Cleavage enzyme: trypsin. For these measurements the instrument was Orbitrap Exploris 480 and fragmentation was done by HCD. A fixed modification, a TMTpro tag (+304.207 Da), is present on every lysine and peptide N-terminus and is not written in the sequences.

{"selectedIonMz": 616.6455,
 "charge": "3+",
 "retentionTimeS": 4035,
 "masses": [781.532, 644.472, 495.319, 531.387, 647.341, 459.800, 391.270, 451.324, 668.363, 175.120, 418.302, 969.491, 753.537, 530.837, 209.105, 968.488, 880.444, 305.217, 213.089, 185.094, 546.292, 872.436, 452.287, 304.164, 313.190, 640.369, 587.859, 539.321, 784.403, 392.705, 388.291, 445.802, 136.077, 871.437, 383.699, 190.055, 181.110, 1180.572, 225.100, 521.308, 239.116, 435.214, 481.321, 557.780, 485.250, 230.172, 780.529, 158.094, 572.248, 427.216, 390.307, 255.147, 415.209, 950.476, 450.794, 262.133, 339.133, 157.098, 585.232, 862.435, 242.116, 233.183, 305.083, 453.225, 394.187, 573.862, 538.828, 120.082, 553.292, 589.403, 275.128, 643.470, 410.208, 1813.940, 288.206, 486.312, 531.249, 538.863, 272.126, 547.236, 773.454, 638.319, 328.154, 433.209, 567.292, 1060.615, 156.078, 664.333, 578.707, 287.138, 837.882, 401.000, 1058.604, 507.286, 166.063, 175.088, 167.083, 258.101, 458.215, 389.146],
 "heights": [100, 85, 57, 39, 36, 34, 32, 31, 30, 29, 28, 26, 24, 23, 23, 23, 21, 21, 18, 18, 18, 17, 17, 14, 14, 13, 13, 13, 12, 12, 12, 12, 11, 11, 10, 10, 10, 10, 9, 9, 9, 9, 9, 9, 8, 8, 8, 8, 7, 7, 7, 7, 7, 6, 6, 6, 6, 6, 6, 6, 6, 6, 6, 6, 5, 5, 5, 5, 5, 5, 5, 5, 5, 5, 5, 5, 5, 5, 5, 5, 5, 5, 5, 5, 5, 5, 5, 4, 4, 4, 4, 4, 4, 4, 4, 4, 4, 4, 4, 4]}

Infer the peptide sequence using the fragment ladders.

The precursor ion (m/z 616.6455, charge 3+) has a neutral mass of 1846.915 Da.

y-ion ladder, read starting at the C-terminus, from H2O plus a proton (19.018):
y1 175.120: +156.102 = R
y2 304.164: +129.044 = E
y3 433.209: +129.045 = E
y4 546.292: +113.083 = L/I
y5 647.341: +101.049 = T
y6 784.403: +137.062 = H
y7 871.437: +87.034 = S
y8 968.488: +97.051 = P
y10 1180.572: +212.084 = a mass that would fit D + P
Gap from the last y ion to MH+: 667.35 = a gap, left open

b series, read from the N-terminus, starting from a proton (1.007):
b1 452.287: +451.280 = F with the terminal +304.21
b2 539.321: +87.034 = S
b3 668.363: +129.042 = E
b5 880.444: +212.081 = a mass that would fit D + P

These singly charged ions give only part of the sequence: FSE[gap 212.081]PSHTLEER. L stands for leucine or isoleucine, which have the same mass.

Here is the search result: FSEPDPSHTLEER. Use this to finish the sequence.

212.081 Da is PD, whose residues add up to 212.080.
Peptide mass: 1846.902 Da (calculated).

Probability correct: 0.99
Peaks accounted for: y1 = 175.120, y2 = 304.164, y3 = 433.209, y4 = 546.292, y5 = 647.341, y6 = 784.403, y6^2+ = 392.705, y7 = 871.437, y8 = 968.488, y10 = 1180.572, b1 = 452.287, b2 = 539.321, b3 = 668.363, b5 = 880.444, y1-17 = 158.094, y2-17 = 287.138, y6-18^2+ = 383.699, y7-18^2+ = 427.216, y8-18 = 950.476, b2-18 = 521.308, b5-18 = 862.435, a3 = 640.369, immonium F = 120.082, tag ion = 305.217, y8 isotope = 969.491